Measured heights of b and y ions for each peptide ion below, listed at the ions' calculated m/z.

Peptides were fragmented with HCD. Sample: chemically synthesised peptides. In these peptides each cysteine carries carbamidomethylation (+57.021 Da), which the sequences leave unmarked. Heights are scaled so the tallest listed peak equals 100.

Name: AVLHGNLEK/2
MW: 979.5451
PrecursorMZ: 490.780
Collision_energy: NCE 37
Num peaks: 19
147.113 51 y(1)
171.113 63 b(2)
276.155 20 y(2)
284.197 3 b(3)
296.664 1 b(6)++
349.185 100 y(6)++
389.239 10 y(3)
405.727 22 y(7)++
421.256 12 b(4)
455.261 3 y(8)++
478.277 8 b(5)
503.282 14 y(4)
560.304 84 y(5)
592.320 29 b(6)
697.363 60 y(6)
705.404 15 b(7)
810.447 26 y(7)
834.447 3 b(8)
909.515 1 y(8)

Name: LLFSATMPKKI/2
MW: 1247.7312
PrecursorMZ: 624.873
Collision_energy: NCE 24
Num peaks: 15
132.102 10 y(1)
227.175 64 b(2)
260.197 19 y(2)
374.244 13 b(3)
485.345 27 y(4)
511.789 90 y(9)++
559.326 18 b(10)++
568.331 41 y(10)++
616.385 29 y(5)
717.433 26 y(6)
764.401 12 b(7)
788.470 15 y(7)
875.502 56 y(8)
1022.570 100 y(9)
1135.654 10 y(10)

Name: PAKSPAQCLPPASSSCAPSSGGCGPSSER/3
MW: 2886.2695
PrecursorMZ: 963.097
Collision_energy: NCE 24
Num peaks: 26
175.119 4 y(1)
297.192 4 b(3)
589.249 38 y(12)++
624.767 8 y(13)++
632.300 4 y(6)
653.335 5 b(13)++
696.851 4 b(14)++
704.783 4 y(14)++
740.367 6 b(15)++
748.299 4 y(15)++
820.382 7 b(16)++
835.331 4 y(17)++
840.403 4 b(8)
849.352 3 y(8)
855.901 40 b(17)++
906.373 10 y(9)
919.376 9 y(19)++
953.487 47 b(9)
967.902 100 y(20)++
993.405 7 y(10)
1024.444 6 y(21)++
1080.438 8 y(11)
1177.490 52 y(12)
1248.527 10 y(13)
1392.694 5 b(14)
1710.794 4 b(17)

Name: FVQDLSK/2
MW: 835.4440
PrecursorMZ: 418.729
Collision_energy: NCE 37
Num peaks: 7
147.113 72 y(1)
234.145 100 y(2)
247.144 12 b(2)
347.229 58 y(3)
462.256 43 y(4)
590.314 44 y(5)
689.383 26 y(6)

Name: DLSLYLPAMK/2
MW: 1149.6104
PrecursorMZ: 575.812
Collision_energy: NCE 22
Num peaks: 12
147.113 2 y(1)
229.118 50 b(2)
316.150 26 b(3)
429.234 5 b(4)
446.243 31 y(4)
461.757 13 y(8)++
559.327 37 y(5)
592.298 9 b(5)
705.382 4 b(6)
722.391 98 y(6)
835.475 33 y(7)
922.507 100 y(8)